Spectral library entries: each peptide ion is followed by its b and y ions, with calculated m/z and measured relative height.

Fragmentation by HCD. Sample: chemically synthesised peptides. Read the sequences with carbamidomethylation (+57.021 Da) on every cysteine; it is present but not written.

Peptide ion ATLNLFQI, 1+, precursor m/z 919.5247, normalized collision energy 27
260.160 = 420 (y2), 400.219 = 710 (b4), 513.303 = 1000 (b5), 660.372 = 410 (b6), 788.430 = 770 (b7)

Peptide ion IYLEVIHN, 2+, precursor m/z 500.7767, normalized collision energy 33
270.120 = 30 (y2), 277.155 = 520 (b2), 383.204 = 920 (y3), 390.239 = 30 (b3), 482.272 = 410 (y4), 611.315 = 380 (y5),
724.399 = 1000 (y6), 887.462 = 420 (y7)

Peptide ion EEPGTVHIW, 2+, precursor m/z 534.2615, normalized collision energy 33
205.097 = 220 (y1), 259.092 = 180 (b2), 318.181 = 140 (y2), 405.219 = 1000 (y7^2), 455.240 = 180 (y3), 554.309 = 40 (y4),
655.356 = 50 (y5), 712.378 = 160 (y6), 809.430 = 300 (y7)

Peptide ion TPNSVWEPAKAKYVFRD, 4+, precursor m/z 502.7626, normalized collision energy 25
134.045 = 96 (y1), 199.108 = 58 (b2), 350.177 = 19 (y5^2), 398.893 = 308 (y10^3), 400.183 = 38 (b4), 437.214 = 96 (y3),
499.251 = 135 (b5), 503.933 = 77 (y12^3), 513.790 = 38 (y8^2), 536.283 = 38 (y4), 549.309 = 38 (y9^2), 565.967 = 58 (y14^3),
597.835 = 1000 (y10^2), 603.981 = 115 (y15^3), 636.332 = 135 (y16^3), 655.349 = 19 (b12^2), 662.356 = 96 (y11^2), 685.330 = 135 (b6),
699.346 = 38 (y5), 755.396 = 115 (y12^2), 804.930 = 38 (y13^2), 814.373 = 38 (b7)

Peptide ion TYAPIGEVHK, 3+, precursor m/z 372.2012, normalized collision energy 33
147.113 = 591 (y1), 265.118 = 500 (b2), 284.172 = 621 (y2), 336.155 = 273 (b3), 383.240 = 227 (y3), 390.224 = 394 (y7^2),
433.208 = 76 (b4), 569.304 = 1000 (y5), 682.388 = 530 (y6), 779.441 = 182 (y7)

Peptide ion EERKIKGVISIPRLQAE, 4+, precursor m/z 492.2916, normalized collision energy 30
148.060 = 380 (y1), 219.098 = 170 (y2), 357.201 = 130 (y6^2), 380.896 = 20 (b10^3), 392.737 = 70 (b6^2), 421.248 = 40 (b7^2),
470.782 = 200 (b8^2), 502.975 = 80 (b13^3), 527.324 = 390 (b9^2), 540.670 = 30 (b14^3), 543.289 = 20 (b4), 563.335 = 30 (y10^2),
570.840 = 1000 (b10^2), 583.356 = 760 (b15^3), 607.035 = 280 (b16^3), 616.341 = 50 (y5), 627.382 = 240 (b11^2), 656.373 = 60 (b5),
713.394 = 630 (y6), 784.468 = 30 (b6), 810.501 = 20 (b14^2), 874.531 = 70 (b15^2), 940.557 = 30 (b8)

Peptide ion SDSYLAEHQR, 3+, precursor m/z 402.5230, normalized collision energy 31
175.119 = 310 (y1), 203.066 = 350 (b2), 220.622 = 150 (y3^2), 290.098 = 60 (b3), 303.178 = 170 (y2), 320.662 = 240 (y5^2),
377.204 = 370 (y6^2), 440.236 = 390 (y3), 458.735 = 70 (y7^2), 502.251 = 60 (y8^2), 569.279 = 400 (y4), 640.316 = 1000 (y5),
753.400 = 520 (y6)

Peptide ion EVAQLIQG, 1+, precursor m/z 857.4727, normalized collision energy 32
204.098 = 330 (y2), 229.118 = 310 (b2), 300.155 = 290 (b3), 317.182 = 320 (y3), 428.214 = 970 (b4), 541.298 = 1000 (b5),
654.382 = 110 (b6)

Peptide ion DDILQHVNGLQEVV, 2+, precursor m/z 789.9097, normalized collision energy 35
118.086 = 280 (y1), 217.155 = 470 (y2), 231.061 = 290 (b2), 344.145 = 720 (b3), 457.229 = 280 (b4), 474.256 = 70 (y4),
496.743 = 170 (b9^2), 553.285 = 110 (b10^2), 561.799 = 30 (y10^2), 585.288 = 130 (b5), 617.315 = 60 (b11^2), 681.836 = 220 (b12^2),
722.347 = 650 (b6), 821.415 = 740 (b7), 935.458 = 360 (b8), 992.480 = 1000 (b9), 994.532 = 40 (y9), 1105.564 = 890 (b10),
1122.590 = 70 (y10), 1233.622 = 370 (b11), 1362.665 = 310 (b12)

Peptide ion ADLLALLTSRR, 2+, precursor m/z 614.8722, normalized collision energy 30
175.119 = 143 (y1), 300.155 = 184 (b3), 373.238 = 41 (y6^2), 408.756 = 41 (y7^2), 413.239 = 61 (b4), 465.298 = 41 (y8^2),
484.277 = 122 (b5), 519.300 = 41 (y4), 521.840 = 1000 (y9^2), 579.354 = 82 (y10^2), 597.361 = 102 (b6), 632.384 = 61 (y5),
745.468 = 41 (y6), 816.505 = 61 (y7), 1054.625 = 82 (b10)

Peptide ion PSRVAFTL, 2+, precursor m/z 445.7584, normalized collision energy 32
132.102 = 410 (y1), 185.092 = 10 (b2), 233.150 = 370 (y2), 256.153 = 220 (b5^2), 329.687 = 100 (b6^2), 341.193 = 150 (b3),
380.218 = 70 (y3), 440.262 = 100 (b4), 511.299 = 590 (b5), 658.367 = 1000 (b6), 706.425 = 30 (y6), 759.415 = 280 (b7),
793.457 = 200 (y7)

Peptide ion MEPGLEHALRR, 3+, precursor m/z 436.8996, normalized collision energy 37
175.119 = 550 (y1), 258.174 = 10 (y4^2), 261.090 = 150 (b2), 326.704 = 340 (y5^2), 331.220 = 30 (y2), 444.304 = 30 (y3),
447.767 = 150 (y7^2), 476.278 = 840 (y8^2), 515.341 = 100 (y4), 524.804 = 1000 (y9^2), 589.325 = 30 (y10^2), 781.443 = 20 (y6),
894.527 = 10 (y7), 951.548 = 20 (y8)

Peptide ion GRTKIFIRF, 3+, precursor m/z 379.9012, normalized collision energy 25
166.086 = 80 (y1), 214.130 = 60 (b2), 222.140 = 60 (b4^2), 278.682 = 290 (b5^2), 291.674 = 110 (y4^2), 315.178 = 40 (b3),
322.187 = 40 (y2), 348.216 = 60 (y5^2), 352.216 = 40 (b6^2), 435.271 = 370 (y3), 443.272 = 620 (b4), 462.787 = 10 (y7^2),
556.357 = 80 (b5), 582.340 = 1000 (y4), 695.424 = 120 (y5)

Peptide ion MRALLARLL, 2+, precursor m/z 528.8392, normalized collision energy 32
132.102 = 222 (y1), 245.186 = 222 (y2), 288.149 = 222 (b2), 406.750 = 778 (b7^2), 463.292 = 222 (b8^2), 585.354 = 111 (b5),
585.408 = 222 (y5), 656.391 = 222 (b6), 698.492 = 333 (y6), 769.529 = 1000 (y7)